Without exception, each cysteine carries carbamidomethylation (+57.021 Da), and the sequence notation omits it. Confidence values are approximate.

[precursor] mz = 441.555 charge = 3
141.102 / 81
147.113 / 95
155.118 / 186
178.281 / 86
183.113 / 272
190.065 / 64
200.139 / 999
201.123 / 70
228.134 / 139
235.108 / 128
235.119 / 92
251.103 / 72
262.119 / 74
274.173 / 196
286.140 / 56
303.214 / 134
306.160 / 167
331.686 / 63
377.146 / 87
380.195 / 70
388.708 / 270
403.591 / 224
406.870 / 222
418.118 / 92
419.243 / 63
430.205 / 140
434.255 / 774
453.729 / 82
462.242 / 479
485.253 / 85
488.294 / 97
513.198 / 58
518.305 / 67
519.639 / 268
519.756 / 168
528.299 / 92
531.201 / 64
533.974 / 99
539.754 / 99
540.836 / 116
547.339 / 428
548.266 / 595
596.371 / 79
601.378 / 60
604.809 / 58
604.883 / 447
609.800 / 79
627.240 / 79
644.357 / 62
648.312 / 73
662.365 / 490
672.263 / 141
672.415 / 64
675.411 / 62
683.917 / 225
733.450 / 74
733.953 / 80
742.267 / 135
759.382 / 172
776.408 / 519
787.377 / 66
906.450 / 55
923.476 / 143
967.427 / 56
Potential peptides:
- NLGDFNDIMRK, firm
Modified residues: none
Intensity explained: 58%
Cleavages seen: 10 of 10
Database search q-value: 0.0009
Neutral mass: 1321.643 Da
Specificity: one end was not made by the enzyme
Fragment annotation:
141.102 / 81 none
147.113 / 95 y1
155.118 / 186 none
178.281 / 86 none
183.113 / 272 none
190.065 / 64 none
200.139 / 999 a2
201.123 / 70 none
228.134 / 139 b2
235.108 / 128 none
235.119 / 92 none
251.103 / 72 none
262.119 / 74 int. FN
274.173 / 196 y4^2+
286.140 / 56 int. LGD
303.214 / 134 y2
306.160 / 167 none
331.686 / 63 y5^2+
377.146 / 87 int. DFN
380.195 / 70 y6-NH3^2+
388.708 / 270 y6^2+
403.591 / 224 none
406.870 / 222 none
418.118 / 92 none
419.243 / 63 none
430.205 / 140 none
434.255 / 774 y3
453.729 / 82 y7-NH3^2+
462.242 / 479 y7^2+
485.253 / 85 none
488.294 / 97 none
513.198 / 58 none
518.305 / 67 none
519.639 / 268 none
519.756 / 168 y8^2+
528.299 / 92 none
531.201 / 64 none
533.974 / 99 none
539.754 / 99 y9-NH3^2+
540.836 / 116 none
547.339 / 428 y4
548.266 / 595 y9^2+
596.371 / 79 none
601.378 / 60 none
604.809 / 58 y10^2+
604.883 / 447 none
609.800 / 79 none
627.240 / 79 none
644.357 / 62 y5-H2O
648.312 / 73 none
662.365 / 490 y5
672.263 / 141 none
672.415 / 64 none
675.411 / 62 none
683.917 / 225 none
733.450 / 74 none
733.953 / 80 none
742.267 / 135 none
759.382 / 172 y6-NH3
776.408 / 519 y6
787.377 / 66 none
906.450 / 55 y7-NH3
923.476 / 143 y7
967.427 / 56 none

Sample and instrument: Species in the dataset: Homo sapiens and Mus musculus. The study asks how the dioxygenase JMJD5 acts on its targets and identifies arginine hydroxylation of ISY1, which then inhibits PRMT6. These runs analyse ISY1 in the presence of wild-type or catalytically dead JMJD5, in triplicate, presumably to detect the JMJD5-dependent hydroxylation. The peptides result from digestion with trypsin. How were the spectra acquired? On Orbitrap Fusion Lumos, using HCD.